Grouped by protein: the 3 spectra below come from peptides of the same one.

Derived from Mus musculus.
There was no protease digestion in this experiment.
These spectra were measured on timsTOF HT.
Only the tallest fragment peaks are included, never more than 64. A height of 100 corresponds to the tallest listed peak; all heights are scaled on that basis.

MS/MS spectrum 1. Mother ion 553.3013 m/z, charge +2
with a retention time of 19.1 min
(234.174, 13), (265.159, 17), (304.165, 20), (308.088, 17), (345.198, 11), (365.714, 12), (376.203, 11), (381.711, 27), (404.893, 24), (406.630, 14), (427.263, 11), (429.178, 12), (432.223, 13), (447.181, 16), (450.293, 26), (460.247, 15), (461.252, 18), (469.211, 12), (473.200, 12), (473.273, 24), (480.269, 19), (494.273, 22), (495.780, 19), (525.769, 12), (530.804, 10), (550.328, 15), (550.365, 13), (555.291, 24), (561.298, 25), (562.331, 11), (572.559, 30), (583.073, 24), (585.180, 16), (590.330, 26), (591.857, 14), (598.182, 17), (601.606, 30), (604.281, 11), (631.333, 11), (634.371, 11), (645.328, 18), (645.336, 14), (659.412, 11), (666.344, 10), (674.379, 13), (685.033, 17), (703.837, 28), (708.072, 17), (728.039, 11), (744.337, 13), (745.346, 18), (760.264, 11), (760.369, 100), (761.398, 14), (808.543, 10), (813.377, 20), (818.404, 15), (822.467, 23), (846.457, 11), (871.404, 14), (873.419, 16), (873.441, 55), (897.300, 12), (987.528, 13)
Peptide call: DPAYKGQILT
Conf.: very high, 99%
Fragment assignments:
(234.174, 13) unknown, (265.159, 17) unknown, (304.165, 20) unknown, (308.088, 17) unknown, (345.198, 11) unknown, (365.714, 12) unknown, (376.203, 11) unknown, (381.711, 27) unknown, (404.893, 24) unknown, (406.630, 14) unknown, (427.263, 11) internal KGQI, (429.178, 12) b4-H2O+, (432.223, 13) unknown, (447.181, 16) b4+, (450.293, 26) unknown, (460.247, 15) unknown, (461.252, 18) unknown, (469.211, 12) unknown, (473.200, 12) unknown, (473.273, 24) unknown, (480.269, 19) unknown, (494.273, 22) unknown, (495.780, 19) y9++, (525.769, 12) unknown, (530.804, 10) unknown, (550.328, 15) unknown, (550.365, 13) unknown, (555.291, 24) unknown, (561.298, 25) unknown, (562.331, 11) unknown, (572.559, 30) unknown, (583.073, 24) unknown, (585.180, 16) unknown, (590.330, 26) unknown, (591.857, 14) unknown, (598.182, 17) unknown, (601.606, 30) unknown, (604.281, 11) unknown, (631.333, 11) unknown, (634.371, 11) unknown, (645.328, 18) internal PAYKGQ, (645.336, 14) unknown, (659.412, 11) y6+, (666.344, 10) unknown, (674.379, 13) unknown, (685.033, 17) unknown, (703.837, 28) unknown, (708.072, 17) unknown, (728.039, 11) unknown, (744.337, 13) unknown, (745.346, 18) unknown, (760.264, 11) unknown, (760.369, 100) b7+, (761.398, 14) unknown, (808.543, 10) unknown, (813.377, 20) unknown, (818.404, 15) unknown, (822.467, 23) y7+, (846.457, 11) unknown, (871.404, 14) unknown, (873.419, 16) unknown, (873.441, 55) b8+, (897.300, 12) unknown, (987.528, 13) unknown

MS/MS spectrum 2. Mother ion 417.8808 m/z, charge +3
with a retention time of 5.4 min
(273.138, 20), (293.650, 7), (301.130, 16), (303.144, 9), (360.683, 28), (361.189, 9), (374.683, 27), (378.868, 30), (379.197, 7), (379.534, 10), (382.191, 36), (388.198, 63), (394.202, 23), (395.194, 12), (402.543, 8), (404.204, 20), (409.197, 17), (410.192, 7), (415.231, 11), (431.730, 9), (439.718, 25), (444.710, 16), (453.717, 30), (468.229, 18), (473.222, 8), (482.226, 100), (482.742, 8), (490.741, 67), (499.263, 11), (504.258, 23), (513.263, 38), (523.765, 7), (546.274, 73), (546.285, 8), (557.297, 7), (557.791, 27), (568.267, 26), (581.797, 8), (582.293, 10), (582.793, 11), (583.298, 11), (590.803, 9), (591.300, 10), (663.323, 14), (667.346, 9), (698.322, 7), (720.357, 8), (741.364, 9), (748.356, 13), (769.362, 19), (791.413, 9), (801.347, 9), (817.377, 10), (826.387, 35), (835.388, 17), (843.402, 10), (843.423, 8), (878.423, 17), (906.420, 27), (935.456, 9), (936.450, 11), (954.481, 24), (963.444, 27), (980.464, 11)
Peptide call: HYRQYSAGKAA
Conf.: very high, 99%
Fragment assignments:
(273.138, 20) a2+, (293.650, 7) unknown, (301.130, 16) b2+, (303.144, 9) unknown, (360.683, 28) unknown, (361.189, 9) unknown, (374.683, 27) b5++, (378.868, 30) unknown, (379.197, 7) unknown, (379.534, 10) unknown, (382.191, 36) unknown, (388.198, 63) unknown, (394.202, 23) unknown, (395.194, 12) unknown, (402.543, 8) unknown, (404.204, 20) unknown, (409.197, 17) b6-H2O++, (410.192, 7) unknown, (415.231, 11) unknown, (431.730, 9) unknown, (439.718, 25) unknown, (444.710, 16) b7-H2O++, (453.717, 30) b7++, (468.229, 18) unknown, (473.222, 8) b8-H2O++, (482.226, 100) b8++, (482.742, 8) unknown, (490.741, 67) unknown, (499.263, 11) unknown, (504.258, 23) unknown, (513.263, 38) unknown, (523.765, 7) unknown, (546.274, 73) b9++, (546.285, 8) unknown, (557.297, 7) unknown, (557.791, 27) y10++, (568.267, 26) b4-NH3+, (581.797, 8) b10++, (582.293, 10) unknown, (582.793, 11) unknown, (583.298, 11) unknown, (590.803, 9) unknown, (591.300, 10) unknown, (663.323, 14) unknown, (667.346, 9) y7+, (698.322, 7) unknown, (720.357, 8) a5+, (741.364, 9) unknown, (748.356, 13) b5+, (769.362, 19) unknown, (791.413, 9) unknown, (801.347, 9) unknown, (817.377, 10) b6-H2O+, (826.387, 35) unknown, (835.388, 17) b6+, (843.402, 10) unknown, (843.423, 8) unknown, (878.423, 17) unknown, (906.420, 27) b7+, (935.456, 9) a8+, (936.450, 11) unknown, (954.481, 24) unknown, (963.444, 27) b8+, (980.464, 11) unknown

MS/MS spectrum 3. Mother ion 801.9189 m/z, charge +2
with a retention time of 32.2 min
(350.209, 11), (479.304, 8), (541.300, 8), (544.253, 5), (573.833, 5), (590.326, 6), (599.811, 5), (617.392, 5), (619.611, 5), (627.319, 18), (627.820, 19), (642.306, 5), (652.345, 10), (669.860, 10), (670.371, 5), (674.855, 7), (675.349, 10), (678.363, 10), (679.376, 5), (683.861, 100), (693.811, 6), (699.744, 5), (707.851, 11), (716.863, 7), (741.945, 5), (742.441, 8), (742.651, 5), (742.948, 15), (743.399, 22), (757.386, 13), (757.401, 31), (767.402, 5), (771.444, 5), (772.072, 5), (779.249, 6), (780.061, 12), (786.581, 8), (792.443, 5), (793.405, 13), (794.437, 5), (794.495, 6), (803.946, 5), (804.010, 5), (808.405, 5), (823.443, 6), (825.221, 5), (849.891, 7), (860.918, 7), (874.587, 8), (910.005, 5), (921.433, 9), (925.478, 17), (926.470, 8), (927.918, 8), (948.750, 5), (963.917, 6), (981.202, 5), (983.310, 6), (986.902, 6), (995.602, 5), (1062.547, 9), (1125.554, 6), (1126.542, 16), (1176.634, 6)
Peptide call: VAEQLHNEGFKLFA
Conf.: very high, 99%
Fragment assignments:
(350.209, 11) y3+, (479.304, 8) unknown, (541.300, 8) b5+, (544.253, 5) unknown, (573.833, 5) unknown, (590.326, 6) unknown, (599.811, 5) unknown, (617.392, 5) unknown, (619.611, 5) unknown, (627.319, 18) b11++, (627.820, 19) b11++ iso1, (642.306, 5) unknown, (652.345, 10) y11++, (669.860, 10) unknown, (670.371, 5) unknown, (674.855, 7) b12-H2O++, (675.349, 10) b12-NH3++, (678.363, 10) b6+, (679.376, 5) unknown, (683.861, 100) b12++, (693.811, 6) unknown, (699.744, 5) unknown, (707.851, 11) y12-H2O++, (716.863, 7) y12++, (741.945, 5) unknown, (742.441, 8) unknown, (742.651, 5) unknown, (742.948, 15) unknown, (743.399, 22) unknown, (757.386, 13) unknown, (757.401, 31) b13++, (767.402, 5) unknown, (771.444, 5) unknown, (772.072, 5) unknown, (779.249, 6) unknown, (780.061, 12) unknown, (786.581, 8) unknown, (792.443, 5) unknown, (793.405, 13) prec-NH3++, (794.437, 5) unknown, (794.495, 6) unknown, (803.946, 5) unknown, (804.010, 5) unknown, (808.405, 5) unknown, (823.443, 6) unknown, (825.221, 5) unknown, (849.891, 7) unknown, (860.918, 7) unknown, (874.587, 8) unknown, (910.005, 5) unknown, (921.433, 9) b8+, (925.478, 17) y8+, (926.470, 8) unknown, (927.918, 8) unknown, (948.750, 5) unknown, (963.917, 6) unknown, (981.202, 5) unknown, (983.310, 6) unknown, (986.902, 6) unknown, (995.602, 5) unknown, (1062.547, 9) y9+, (1125.554, 6) b10+, (1126.542, 16) unknown, (1176.634, 6) unknown

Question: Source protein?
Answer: Carbamoyl-phosphate synthase [ammonia], mitochondrial (Cps1, Q8C196).

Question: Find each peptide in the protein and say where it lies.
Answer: DPAYKGQILT (86-95), VAEQLHNEGFKLFA (1377-1390), HYRQYSAGKAA (1490-1500).

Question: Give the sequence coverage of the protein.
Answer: Covered: 35 of 1500 residues = 2%.